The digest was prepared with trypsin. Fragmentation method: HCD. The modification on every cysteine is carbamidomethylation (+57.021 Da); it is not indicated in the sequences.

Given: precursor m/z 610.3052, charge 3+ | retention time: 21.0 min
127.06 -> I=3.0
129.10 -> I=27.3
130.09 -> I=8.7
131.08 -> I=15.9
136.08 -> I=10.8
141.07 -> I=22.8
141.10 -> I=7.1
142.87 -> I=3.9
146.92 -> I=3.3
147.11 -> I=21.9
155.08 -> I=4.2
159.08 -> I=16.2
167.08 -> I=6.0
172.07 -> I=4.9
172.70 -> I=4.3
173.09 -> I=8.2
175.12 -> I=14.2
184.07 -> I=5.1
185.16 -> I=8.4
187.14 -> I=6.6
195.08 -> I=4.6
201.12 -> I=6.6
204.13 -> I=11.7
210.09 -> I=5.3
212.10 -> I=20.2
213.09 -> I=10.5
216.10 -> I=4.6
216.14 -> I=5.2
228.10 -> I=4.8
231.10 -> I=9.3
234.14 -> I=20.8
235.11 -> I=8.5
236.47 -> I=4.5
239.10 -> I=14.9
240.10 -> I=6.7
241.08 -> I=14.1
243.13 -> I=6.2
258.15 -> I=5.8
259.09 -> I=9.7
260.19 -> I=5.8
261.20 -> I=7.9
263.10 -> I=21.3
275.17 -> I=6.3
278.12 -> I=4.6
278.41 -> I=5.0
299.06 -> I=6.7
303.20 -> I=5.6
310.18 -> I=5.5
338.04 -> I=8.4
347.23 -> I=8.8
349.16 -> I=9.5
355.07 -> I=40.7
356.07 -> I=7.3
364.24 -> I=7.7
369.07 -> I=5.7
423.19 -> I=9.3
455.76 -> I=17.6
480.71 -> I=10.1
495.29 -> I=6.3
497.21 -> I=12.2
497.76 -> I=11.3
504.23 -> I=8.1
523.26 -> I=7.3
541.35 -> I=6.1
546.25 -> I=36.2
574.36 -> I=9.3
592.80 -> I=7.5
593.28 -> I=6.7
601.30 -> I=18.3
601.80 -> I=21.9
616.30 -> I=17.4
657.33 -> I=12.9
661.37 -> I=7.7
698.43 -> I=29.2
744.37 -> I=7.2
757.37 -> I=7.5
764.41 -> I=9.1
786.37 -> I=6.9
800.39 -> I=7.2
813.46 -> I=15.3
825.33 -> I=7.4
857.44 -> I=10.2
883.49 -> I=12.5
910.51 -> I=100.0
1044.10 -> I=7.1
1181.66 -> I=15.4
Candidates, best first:
#1 GTASGNGCTLPN[Deamidated]GRPLQK, very likely, 90%
PTMs: deamidation on N12; Theoretical neutral mass: 1827.8897 Da; Precursor mass error: +2.2 ppm; Intensity explained: 32%; Backbone bonds with an ion: 7 of 17; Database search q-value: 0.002; Residues whose order the peaks leave open: G1-T2, S4-L10, G13-L16
Assigned peaks: y1 147.11, y2 275.17, y6 698.43, y7 813.46, y8 910.51, y8++ 455.76, y15++ 800.39, b2 159.08, y1-H2O 129.10, y1-NH3 130.09, y2-NH3 258.15, b2-H2O 141.07, b3-H2O 212.10, a2 131.08, internal ASG 216.10